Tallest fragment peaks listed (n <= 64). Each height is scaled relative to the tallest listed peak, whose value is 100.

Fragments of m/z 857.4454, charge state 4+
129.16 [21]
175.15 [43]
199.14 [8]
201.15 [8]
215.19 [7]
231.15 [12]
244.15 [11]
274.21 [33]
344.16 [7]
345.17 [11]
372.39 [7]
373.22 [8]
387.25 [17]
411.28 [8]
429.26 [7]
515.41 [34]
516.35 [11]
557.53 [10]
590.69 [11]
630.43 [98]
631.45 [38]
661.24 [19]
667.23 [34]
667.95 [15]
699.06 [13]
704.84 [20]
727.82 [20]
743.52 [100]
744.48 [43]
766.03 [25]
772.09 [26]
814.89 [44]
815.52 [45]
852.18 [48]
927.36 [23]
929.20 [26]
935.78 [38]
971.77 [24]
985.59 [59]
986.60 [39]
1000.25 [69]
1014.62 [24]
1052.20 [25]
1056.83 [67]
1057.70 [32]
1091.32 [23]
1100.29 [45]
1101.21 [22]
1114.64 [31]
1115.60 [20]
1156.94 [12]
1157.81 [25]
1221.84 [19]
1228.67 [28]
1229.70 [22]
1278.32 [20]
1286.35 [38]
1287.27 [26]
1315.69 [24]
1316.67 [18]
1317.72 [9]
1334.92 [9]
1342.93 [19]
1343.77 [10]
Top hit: KTDKPRLEDKDDLDVTELSNEELLDQLVR
Conf.: 99%
Calculated monoisotopic mass: 3425.7526 Da
Precursor mass error: -0.0 ppm
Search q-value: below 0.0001
Neutral mass: 3425.752 Da
Order taken from the database: K1-D3, K4-T16
Labelled peaks: [(175.15, "y(1)"), (274.21, "y(2)"), (387.25, "y(3)"), (515.41, "y(4)"), (630.43, "y(5)"), (743.52, "y(6)"), (372.39, "y(6)(2+)"), (429.26, "y(7)(2+)"), (985.59, "y(8)"), (1114.64, "y(9)"), (1228.67, "y(10)"), (1315.69, "y(11)"), (345.17, "b(3)"), (935.78, "b(16)(2+)"), (1000.25, "b(17)(2+)"), (667.23, "b(17)(3+)"), (1056.83, "b(18)(2+)"), (704.84, "b(18)(3+)"), (1156.94, "b(20)(2+)"), (772.09, "b(20)(3+)"), (1221.84, "b(21)(2+)"), (814.89, "b(21)(3+)"), (1286.35, "b(22)(2+)"), (1342.93, "b(23)(2+)"), (971.77, "b(25)(3+)"), (1052.20, "b(27)(3+)"), (1091.32, "b(19)-H2O(2+)"), (1100.29, "b(19)(2+) or y(28)(3+)"), (516.35, "y(4) iso1"), (631.45, "y(5) iso1"), (744.48, "y(6) iso1"), (986.60, "y(8) iso1"), (1115.60, "y(9) iso1"), (1229.70, "y(10) iso1"), (1316.67, "y(11) iso1")]

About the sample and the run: The origin of the sample is Mus musculus. Conditions of this sample: strain: TX1072 female embryonic stem cell line or derived clone; material: embryonic stem cell nuclear extract; extract: anti-FLAG immunoprecipitation, on-bead digest. The digest was prepared with trypsin. The spectra come from Orbitrap Fusion, and fragmentation was by HCD. Low-resolution MS/MS; allow 0.5 m/z on fragment masses.